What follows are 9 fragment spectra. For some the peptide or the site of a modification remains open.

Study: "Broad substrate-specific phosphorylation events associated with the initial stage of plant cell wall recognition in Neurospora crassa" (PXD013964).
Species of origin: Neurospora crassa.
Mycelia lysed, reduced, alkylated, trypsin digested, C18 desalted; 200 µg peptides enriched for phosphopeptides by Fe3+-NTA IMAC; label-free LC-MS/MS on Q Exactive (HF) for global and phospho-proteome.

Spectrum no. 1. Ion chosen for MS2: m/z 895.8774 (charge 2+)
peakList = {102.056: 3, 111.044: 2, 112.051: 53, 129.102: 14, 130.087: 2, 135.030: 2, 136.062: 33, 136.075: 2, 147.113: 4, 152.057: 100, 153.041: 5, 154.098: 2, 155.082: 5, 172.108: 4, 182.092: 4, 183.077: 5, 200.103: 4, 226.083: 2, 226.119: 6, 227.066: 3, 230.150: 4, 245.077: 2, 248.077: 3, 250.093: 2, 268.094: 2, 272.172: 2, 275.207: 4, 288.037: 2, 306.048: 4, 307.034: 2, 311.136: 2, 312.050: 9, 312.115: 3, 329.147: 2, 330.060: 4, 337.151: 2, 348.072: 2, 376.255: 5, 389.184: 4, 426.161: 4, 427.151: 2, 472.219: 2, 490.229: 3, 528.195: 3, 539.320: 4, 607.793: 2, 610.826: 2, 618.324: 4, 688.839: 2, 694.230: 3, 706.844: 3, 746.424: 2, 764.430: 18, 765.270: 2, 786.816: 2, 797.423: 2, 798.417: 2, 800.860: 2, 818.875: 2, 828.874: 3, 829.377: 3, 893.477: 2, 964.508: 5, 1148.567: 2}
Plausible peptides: {"QAEDTS[Phospho]DAEPQYTKK": 0.90, "QAEDT[Phospho]SDAEPQYTKK": 0.05}
Modified residues: phosphorylation on S6
Explained peaks (first sequence):
764.430  y6
129.102  y1-H2O
183.077  b2-NH3
376.255  y3
964.508  y8
426.161  b4-H2O
182.092  b2-H2O
200.103  b2
172.108  a2
147.113  y1
539.320  y4
618.324  int. PQYTK
275.207  y2
389.184  int. PQY
528.195  b5-NH3
490.229  int. PQYT
102.056  Imm-E
329.147  b3
130.087  y1-NH3
311.136  b3-H2O
746.424  y6-H2O
1148.567  y10-H3PO4
427.151  b4-NH3
136.075  Imm-Y
893.477  y7

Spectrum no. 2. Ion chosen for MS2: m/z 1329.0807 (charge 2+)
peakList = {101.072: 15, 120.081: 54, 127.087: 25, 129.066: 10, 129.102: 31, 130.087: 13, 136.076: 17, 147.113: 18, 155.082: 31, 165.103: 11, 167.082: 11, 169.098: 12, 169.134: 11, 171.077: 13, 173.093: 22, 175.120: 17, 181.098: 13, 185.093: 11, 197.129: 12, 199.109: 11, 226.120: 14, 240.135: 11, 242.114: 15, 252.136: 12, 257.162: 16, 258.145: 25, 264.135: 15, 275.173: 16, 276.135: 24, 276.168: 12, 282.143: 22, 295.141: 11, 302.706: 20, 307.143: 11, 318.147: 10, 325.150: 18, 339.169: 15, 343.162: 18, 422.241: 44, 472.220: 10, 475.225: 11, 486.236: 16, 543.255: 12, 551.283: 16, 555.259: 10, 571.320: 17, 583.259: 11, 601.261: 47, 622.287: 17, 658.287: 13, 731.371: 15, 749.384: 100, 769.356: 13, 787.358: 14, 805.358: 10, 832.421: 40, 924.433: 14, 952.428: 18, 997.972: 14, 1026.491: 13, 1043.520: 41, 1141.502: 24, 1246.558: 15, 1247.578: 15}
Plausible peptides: not identified

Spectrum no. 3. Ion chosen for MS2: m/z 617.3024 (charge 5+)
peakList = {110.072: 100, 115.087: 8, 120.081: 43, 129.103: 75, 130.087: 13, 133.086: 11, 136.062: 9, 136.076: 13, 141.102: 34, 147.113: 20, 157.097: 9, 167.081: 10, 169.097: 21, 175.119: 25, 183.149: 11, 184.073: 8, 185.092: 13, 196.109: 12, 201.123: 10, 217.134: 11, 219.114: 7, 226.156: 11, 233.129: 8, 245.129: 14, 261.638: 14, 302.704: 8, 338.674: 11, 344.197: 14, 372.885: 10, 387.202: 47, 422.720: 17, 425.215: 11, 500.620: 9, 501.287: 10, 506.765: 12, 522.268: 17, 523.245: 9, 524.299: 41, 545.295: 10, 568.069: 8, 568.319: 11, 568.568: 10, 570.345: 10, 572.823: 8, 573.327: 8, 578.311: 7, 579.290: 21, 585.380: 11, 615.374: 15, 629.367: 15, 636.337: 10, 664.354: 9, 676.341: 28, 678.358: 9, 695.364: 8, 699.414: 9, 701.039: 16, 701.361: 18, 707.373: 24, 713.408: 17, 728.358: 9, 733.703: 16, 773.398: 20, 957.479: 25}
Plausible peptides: unidentified

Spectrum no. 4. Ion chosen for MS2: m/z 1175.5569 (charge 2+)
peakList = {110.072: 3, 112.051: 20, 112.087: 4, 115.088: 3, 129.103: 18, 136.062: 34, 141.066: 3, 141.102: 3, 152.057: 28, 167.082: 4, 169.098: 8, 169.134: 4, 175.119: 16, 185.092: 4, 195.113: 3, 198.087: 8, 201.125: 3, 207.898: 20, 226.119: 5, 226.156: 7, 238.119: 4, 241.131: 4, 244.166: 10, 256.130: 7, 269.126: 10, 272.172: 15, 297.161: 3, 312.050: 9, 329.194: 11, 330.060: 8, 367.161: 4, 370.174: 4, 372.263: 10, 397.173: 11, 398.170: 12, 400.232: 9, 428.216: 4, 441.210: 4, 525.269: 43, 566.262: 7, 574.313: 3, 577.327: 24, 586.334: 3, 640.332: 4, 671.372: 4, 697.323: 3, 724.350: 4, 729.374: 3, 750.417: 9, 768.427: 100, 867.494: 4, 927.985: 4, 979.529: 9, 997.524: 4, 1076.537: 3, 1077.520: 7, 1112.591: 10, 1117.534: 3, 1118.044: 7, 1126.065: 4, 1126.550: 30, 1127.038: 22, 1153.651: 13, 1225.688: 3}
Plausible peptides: unassigned

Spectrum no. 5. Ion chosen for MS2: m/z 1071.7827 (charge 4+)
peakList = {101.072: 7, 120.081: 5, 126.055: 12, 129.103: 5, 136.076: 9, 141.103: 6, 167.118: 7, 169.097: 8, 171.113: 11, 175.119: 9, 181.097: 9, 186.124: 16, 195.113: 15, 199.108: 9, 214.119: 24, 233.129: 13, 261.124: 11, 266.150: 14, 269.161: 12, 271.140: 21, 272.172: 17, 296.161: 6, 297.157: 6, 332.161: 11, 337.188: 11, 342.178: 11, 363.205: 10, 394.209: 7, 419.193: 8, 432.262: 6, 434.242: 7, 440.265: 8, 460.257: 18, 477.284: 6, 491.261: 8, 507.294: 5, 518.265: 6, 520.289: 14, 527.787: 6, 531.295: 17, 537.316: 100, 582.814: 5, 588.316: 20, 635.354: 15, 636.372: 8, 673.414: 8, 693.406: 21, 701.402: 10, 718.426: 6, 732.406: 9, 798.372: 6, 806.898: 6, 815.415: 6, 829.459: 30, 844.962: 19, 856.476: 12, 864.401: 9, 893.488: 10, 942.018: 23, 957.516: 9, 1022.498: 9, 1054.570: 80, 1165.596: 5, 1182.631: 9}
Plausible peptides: unassigned

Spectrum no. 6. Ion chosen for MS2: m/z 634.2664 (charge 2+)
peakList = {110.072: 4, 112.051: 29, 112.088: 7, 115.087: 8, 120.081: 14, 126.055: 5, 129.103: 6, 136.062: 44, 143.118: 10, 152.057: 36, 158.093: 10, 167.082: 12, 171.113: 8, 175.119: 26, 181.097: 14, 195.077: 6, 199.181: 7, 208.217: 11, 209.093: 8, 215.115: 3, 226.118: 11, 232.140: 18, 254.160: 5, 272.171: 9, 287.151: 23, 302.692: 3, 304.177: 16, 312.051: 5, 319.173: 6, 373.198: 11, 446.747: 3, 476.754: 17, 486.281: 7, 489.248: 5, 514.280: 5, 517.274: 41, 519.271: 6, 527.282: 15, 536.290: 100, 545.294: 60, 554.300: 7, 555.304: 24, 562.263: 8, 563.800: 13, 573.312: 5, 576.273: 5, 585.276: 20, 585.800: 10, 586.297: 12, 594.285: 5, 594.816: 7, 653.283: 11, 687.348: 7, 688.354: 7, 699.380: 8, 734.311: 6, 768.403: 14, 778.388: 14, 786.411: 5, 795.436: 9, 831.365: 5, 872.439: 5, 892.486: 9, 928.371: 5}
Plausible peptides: {"FRS[Phospho]LS[Phospho]PTSGR": 0.99}
Modified residues: phosphorylation on S3 and phosphorylation on S5
Explained peaks:
517.274  y5
175.119  y1
287.151  b2-NH3
585.276  precursor-H3PO4++
232.140  y2
304.177  b2
120.081  Imm-F
586.297  y6-H3PO4
653.283  b5-H3PO4
373.198  b3-H3PO4
158.093  y1-NH3
699.380  y7-H3PO4
112.088  Imm-R-NH3
486.281  b4-H3PO4
319.173  y3
215.115  y2-NH3

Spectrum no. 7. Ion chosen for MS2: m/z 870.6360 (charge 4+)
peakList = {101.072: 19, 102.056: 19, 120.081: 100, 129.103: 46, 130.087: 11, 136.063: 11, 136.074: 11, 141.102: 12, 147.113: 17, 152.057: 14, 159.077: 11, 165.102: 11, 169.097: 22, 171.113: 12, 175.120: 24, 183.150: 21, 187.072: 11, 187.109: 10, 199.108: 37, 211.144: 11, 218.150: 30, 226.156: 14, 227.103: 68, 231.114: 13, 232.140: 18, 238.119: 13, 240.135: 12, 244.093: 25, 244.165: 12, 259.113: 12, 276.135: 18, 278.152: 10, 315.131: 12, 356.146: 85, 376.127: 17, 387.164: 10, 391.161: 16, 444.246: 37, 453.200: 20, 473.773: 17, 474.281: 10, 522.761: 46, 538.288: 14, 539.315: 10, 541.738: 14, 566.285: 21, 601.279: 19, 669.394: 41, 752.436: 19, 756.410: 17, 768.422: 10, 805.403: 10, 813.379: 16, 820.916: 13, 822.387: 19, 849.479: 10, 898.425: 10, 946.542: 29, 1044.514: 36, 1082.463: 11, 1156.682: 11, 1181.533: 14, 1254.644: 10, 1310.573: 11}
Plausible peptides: {"KPALEDEDS[Phospho]DVEFQDAPEEPIPPT[Phospho]PKPEAK with an M+1 precursor": 0.98}
Modified residues: phosphorylation on S9 and phosphorylation on T24
Explained peaks:
120.081  Imm-F
356.146  int. PEE
227.103  int. PE
129.103  y1-H2O
522.761  y9++
669.394  y6
444.246  y4
199.108  int. PE-CO
1044.514  y9
218.150  y2
946.542  y9-H3PO4
244.093  int. QD
169.097  int. PA
566.285  int. PEEPI
183.150  int. PI-CO
453.200  int. PEEP
752.436  y7-H3PO4
102.056  Imm-E
601.279  int. PPT[Phospho]PK
101.072  Imm-Q
276.135  int. FQ
756.410  y14-H3PO4++
147.113  y1
376.127  int. PPT[Phospho]
473.773  y9-H3PO4++
391.161  int. FQD
541.738  b10-H3PO4++
1181.533  b11-H3PO4
226.156  b2
141.102  int. PA-CO
315.131  int. QDA
1082.463  b10-H3PO4
211.144  int. PI
187.072  int. DA
1310.573  b12-H3PO4
130.087  y1-NH3
159.077  int. DA-CO
1156.682  y11-H3PO4
898.425  b8
539.315  b5
849.479  y8-H3PO4
474.281  y9-H3PO4++ iso1
805.403  y14++
1254.644  y11

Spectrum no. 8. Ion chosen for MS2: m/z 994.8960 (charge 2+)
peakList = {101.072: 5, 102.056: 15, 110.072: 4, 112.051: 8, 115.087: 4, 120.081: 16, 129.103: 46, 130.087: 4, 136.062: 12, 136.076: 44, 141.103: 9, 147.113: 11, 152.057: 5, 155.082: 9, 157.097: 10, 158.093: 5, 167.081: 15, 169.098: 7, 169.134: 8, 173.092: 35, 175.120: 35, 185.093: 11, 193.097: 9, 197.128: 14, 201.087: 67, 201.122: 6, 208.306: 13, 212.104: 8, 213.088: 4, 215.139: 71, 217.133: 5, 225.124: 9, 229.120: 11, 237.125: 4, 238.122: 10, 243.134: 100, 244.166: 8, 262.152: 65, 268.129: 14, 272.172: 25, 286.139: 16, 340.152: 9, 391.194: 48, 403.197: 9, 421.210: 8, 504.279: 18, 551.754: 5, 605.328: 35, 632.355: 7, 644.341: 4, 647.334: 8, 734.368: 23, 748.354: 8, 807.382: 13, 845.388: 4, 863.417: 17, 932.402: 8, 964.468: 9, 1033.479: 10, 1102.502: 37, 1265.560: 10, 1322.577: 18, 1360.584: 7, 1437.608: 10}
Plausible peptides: {"IELDGYS[Phospho]S[Phospho]TEETIESR": 0.85}
Modified residues: phosphorylation on S7 and phosphorylation on S8
Explained peaks:
243.134  b2
215.139  a2
262.152  y2
391.194  y3
136.076  Imm-Y
175.120  y1
605.328  y5
734.368  y6
504.279  y4
863.417  y7
286.139  int. LDG
102.056  Imm-E
229.120  int. LD
1033.479  y9-H3PO4
225.124  b2-H2O
964.468  y8
201.122  int. LD-CO
158.093  y1-NH3

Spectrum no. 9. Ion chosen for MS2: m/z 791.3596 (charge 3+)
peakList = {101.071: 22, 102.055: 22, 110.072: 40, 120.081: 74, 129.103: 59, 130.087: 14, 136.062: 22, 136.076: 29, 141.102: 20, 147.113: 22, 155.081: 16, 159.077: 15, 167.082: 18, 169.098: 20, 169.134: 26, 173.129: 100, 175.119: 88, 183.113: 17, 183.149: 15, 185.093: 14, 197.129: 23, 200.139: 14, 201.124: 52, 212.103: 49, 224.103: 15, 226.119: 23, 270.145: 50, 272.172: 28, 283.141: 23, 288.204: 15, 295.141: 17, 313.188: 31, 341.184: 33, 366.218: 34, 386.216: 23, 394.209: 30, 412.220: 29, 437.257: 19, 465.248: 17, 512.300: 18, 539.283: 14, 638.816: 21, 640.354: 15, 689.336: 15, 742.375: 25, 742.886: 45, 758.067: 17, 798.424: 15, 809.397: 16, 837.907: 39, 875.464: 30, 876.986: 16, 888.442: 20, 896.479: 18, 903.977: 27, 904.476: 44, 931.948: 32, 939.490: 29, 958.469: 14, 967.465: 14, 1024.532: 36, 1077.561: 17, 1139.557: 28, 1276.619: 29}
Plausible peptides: {"SLS[Phospho]AASTGGGQVHDQQQQSHIR": 0.85, "S[Phospho]LSAASTGGGQVHDQQQQSHIR": 0.10}
Modified residues: phosphorylation on S3
Explained peaks (first sequence):
173.129  a2
175.119  y1
201.124  b2
270.145  b3-H3PO4
110.072  Imm-H
837.907  y15++
1024.532  y8
341.184  b4-H3PO4
931.948  y17++
412.220  b5-H3PO4
1276.619  y10
1139.557  y9
101.071  Imm-Q
638.816  y10++
896.479  y7
512.300  y4
183.113  b2-H2O
809.397  y14++
288.204  y2
159.077  int. AS
640.354  y5
967.465  y18++
958.469  y18-H2O++